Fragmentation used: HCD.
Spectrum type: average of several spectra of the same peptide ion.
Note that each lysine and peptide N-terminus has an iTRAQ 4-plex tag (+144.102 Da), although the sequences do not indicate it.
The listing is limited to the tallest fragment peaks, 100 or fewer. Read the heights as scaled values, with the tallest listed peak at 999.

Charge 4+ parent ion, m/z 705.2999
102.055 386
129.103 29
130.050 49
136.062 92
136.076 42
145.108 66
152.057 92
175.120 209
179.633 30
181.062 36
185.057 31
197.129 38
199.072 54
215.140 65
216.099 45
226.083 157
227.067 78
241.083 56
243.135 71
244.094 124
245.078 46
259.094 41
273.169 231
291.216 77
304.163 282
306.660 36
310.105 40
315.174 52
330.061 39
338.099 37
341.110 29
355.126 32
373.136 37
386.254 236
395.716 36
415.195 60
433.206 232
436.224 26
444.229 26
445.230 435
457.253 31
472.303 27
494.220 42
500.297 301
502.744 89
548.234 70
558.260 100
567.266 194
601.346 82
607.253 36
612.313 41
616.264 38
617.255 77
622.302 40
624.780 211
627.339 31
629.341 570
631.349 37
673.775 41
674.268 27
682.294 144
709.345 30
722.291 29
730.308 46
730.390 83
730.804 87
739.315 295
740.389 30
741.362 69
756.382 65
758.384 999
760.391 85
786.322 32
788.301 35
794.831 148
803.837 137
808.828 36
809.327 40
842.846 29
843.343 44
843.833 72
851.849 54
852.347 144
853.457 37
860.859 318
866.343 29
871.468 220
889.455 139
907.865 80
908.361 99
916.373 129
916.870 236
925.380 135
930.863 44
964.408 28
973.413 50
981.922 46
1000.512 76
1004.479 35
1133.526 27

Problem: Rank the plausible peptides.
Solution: QINEELENENDDEDKS[+79.9663]DEER
ID confidence: confident, 99%

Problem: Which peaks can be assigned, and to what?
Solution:
ion	m/z
y1	175.120
y2	304.163
y3	433.206
y4	548.234
y6^2	494.220
y9^2	673.775
y11^2	788.301
b1	273.169
b2	386.254
b3	500.297
b4	629.341
b5	758.384
b6	871.468
b7	1000.512
y3-H2O	415.195
y5-H3PO4	617.255
y6-H3PO4	889.455
y6-H3PO4^2	445.230
y7-H3PO4	1004.479
y7-H3PO4^2	502.744
y8-H3PO4	1133.526
y8-H3PO4^2	567.266
y8-H2O^2	607.253
y9-H3PO4^2	624.780
y10-H3PO4^2	682.294
y11-H3PO4^2	739.315
y12-H3PO4^2	803.837
y13-H3PO4^2	860.859
y14-H3PO4^2	925.380
y15-H3PO4^2	981.922
b4-NH3	612.313
b5-NH3	741.362
b6-H2O	853.457
a3	472.303
a4	601.346
a5	730.390
int(EL-CO)	215.140
int(NE-CO)	216.099
int(NE-H2O)	226.083
int(DE-H2O)	227.067
int(EE-H2O)	241.083
int(EL)	243.135
int(NE)	244.094
int(DE)	245.078
int(EE)	259.094
int(NEE-H2O)	355.126
int(NEE)	373.136
imm E	102.055
intact tag	145.108
y9^2 isotope	674.268

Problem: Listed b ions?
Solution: b1, b2, b3, b4, b5, b6 and b7.

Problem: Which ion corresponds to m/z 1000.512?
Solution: Peak at m/z 1000.512, assigned b7: the first 7 residues (QINEELE), charge 1+.

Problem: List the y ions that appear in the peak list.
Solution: y1, y2, y3, y4, y6, y9 and y11.